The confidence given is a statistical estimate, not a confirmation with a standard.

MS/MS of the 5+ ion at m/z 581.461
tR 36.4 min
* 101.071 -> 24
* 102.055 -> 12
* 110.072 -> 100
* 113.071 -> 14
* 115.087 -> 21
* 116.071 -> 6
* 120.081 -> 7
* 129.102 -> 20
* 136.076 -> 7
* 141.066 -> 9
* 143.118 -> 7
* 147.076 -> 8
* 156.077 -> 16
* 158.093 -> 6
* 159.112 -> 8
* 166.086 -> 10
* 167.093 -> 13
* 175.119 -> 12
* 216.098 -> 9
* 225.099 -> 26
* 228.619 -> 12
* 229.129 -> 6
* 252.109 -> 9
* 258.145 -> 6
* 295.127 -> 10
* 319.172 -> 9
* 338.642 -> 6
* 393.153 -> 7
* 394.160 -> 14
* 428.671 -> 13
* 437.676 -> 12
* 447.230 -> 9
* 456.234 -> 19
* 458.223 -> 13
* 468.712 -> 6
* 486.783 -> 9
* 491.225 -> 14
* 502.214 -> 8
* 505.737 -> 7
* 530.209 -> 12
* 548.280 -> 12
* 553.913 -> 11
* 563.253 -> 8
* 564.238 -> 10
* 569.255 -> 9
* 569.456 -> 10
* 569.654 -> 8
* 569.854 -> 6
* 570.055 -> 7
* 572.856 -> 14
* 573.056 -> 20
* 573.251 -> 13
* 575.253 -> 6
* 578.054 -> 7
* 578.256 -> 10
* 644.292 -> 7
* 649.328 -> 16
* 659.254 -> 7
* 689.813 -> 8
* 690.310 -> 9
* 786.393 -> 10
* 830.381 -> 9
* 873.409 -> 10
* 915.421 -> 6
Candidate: (pyro)-QGSHHEQSVDRSGHSGSHHSHTTSQGR
Posterior probability: 0.99
Runners-up: none close
Mods: cyclisation to pyroglutamate on the N-terminus | Elemental formula: C114H171N47O44 | Theoretical neutral mass: 2902.2588 Da | Cleavages seen: 15 of 26 | Residues whose order the peaks leave open: Q1-H4, D10-R11, S12-H14, S15-H18, S24-G26
Interpreted peaks:
101.07,imm. Q
102.06,imm. E
110.07,imm. H
141.07,a2
158.09,y1-NH3
175.12,y1
393.15,b4
394.16,b7++
428.67,b8-H2O++
437.68,b8++
447.23,y4
502.21,a5
505.74,y9++
530.21,b5
548.28,y5
553.91,y16+++
578.05,p-NH3^5
578.26,p-NH3^5 iso1
644.29,y18+++
649.33,y6
659.25,b6
689.81,y13++
690.31,y13++ iso1
786.39,y7
830.38,y16++
873.41,y8

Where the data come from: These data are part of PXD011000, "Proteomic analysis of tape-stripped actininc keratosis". The sample was obtained from Homo sapiens. Conditions of this sample: material: skin stratum corneum (tape strip); clinical group: actinic keratosis lesion. Digestion of the proteins employed trypsin. Spectra from Q Exactive, fragmentation method HCD.